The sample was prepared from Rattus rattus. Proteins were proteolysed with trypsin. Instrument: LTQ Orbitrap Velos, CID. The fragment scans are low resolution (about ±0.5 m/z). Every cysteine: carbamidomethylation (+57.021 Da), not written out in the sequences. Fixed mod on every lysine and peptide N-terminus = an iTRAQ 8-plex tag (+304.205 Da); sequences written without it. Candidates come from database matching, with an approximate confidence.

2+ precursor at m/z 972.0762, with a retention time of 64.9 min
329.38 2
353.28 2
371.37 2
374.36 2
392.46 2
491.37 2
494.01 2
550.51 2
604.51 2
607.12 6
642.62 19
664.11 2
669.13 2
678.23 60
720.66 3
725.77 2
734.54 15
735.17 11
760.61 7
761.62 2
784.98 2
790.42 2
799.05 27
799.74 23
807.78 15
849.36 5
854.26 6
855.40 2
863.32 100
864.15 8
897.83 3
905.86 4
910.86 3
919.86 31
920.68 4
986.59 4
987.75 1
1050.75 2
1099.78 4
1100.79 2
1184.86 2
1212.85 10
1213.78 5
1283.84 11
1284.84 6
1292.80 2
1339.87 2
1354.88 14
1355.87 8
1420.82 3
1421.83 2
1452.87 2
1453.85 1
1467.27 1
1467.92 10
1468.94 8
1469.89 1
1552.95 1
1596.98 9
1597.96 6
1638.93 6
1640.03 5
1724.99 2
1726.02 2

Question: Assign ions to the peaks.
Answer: y12 = 1339.87, y13 = 1452.87, b2 = 491.37, b3 = 604.51, b4 = 760.61, b6 = 986.59, b7 = 1099.78, b7^2+ = 550.51, b8 = 1212.85, b9 = 1283.84, b9^2+ = 642.62, b10 = 1354.88, b10^2+ = 678.23, b11 = 1467.92, b11^2+ = 734.54, b12 = 1596.98, b12^2+ = 799.05, b13^2+ = 863.32, b14^2+ = 919.86, b4 M+1 = 761.62, b6 M+1 = 987.75, b7 M+1 = 1100.79, b8 M+1 = 1213.78, b9 M+1 = 1284.84, b10 M+1 = 1355.87, y13 M+1 = 1453.85, b11 M+1 = 1468.94, b12 M+1 = 1597.96

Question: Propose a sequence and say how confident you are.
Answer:
  SVLRPELLAAIEQLS, 99%

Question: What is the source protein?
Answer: UBX domain protein 6 (Ubxn6, A0A0G2K012, Rattus norvegicus), residues 510 to 524.

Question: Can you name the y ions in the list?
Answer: y12 and y13.

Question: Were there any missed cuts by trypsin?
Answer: The peptide contains none.